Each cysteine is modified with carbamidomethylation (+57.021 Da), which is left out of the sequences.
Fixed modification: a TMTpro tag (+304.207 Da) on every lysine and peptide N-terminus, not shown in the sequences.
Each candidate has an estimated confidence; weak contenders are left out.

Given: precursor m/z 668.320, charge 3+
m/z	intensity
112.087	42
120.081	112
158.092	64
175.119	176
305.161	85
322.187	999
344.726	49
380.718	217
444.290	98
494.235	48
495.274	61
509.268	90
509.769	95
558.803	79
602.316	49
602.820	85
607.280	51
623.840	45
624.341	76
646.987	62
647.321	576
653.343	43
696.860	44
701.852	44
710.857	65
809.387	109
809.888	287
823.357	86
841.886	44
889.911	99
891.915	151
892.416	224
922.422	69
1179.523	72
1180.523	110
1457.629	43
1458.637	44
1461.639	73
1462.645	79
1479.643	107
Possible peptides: {"RPSDQEVSESM(ox)DFR": "probable"}
Theoretical neutral mass: 2001.9387 Da | Explained intensity: 47% | Bonds covered: 6 of 13 | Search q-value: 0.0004 | Protein: Proto-oncogene c-Rel (REL, Q04864) | Protein's organism: Homo sapiens | Measured neutral mass: 2001.938 Da | Stretches of unproven order: R1-D4, Q5-E6, E9-D12
Assigned peaks: 175.119 = y(1) | 322.187 = y(2) | 380.718 = b(4)++ | 509.268 = b(6)++ | 558.803 = b(7)++ | 602.316 = b(8)++ | 158.092 = y(1)-NH3 | 305.161 = y(2)-NH3 | 607.280 = y(5)-CH4SO | 823.357 = y(7)-CH4SO | 922.422 = y(8)-CH4SO | 1179.523 = y(10)-CH4SO | 646.987 = precursor-CH4SO+++ | 112.087 = imm. R-NH3 | 120.081 = imm. F | 509.769 = b(6)++ 13C

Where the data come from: Source species: Homo sapiens. The sample: material: cells. Proteins were digested with trypsin. Tandem mass spectra were obtained by HCD.